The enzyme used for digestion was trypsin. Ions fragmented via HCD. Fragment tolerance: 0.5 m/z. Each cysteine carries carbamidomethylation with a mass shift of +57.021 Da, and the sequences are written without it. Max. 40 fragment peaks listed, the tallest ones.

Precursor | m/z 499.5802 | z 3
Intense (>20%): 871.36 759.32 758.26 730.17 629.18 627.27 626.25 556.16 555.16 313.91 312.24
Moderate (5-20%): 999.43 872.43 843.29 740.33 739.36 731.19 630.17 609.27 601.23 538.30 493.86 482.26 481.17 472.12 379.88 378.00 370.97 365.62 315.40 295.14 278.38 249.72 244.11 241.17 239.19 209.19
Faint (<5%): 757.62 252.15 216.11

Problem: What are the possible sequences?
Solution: VRDEEELAGWHR - confident

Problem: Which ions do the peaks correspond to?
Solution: b6 = 758.26, y5 = 626.25, y4 = 555.16, b5 = 629.18, b6 isotope = 759.32, b7 = 871.36, y5 2+ = 313.91, y4 isotope = 556.16, y2 = 312.24, y5 isotope = 627.27, y4 2+ = 278.38, y6 = 739.36, b6 2+ = 379.88, b5 isotope = 630.17, y3 2+ = 249.72, b7 isotope = 872.43, b4-H2O = 482.26, y2-NH3 = 295.14, b5 2+ = 315.40, a5 = 601.23, p-H2O 3+ = 493.86, y3-NH3 = 481.17, y5-NH3 = 609.27, b2-NH3 = 239.19, b9 = 999.43

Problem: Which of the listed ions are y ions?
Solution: y2, y3, y4, y5 and y6.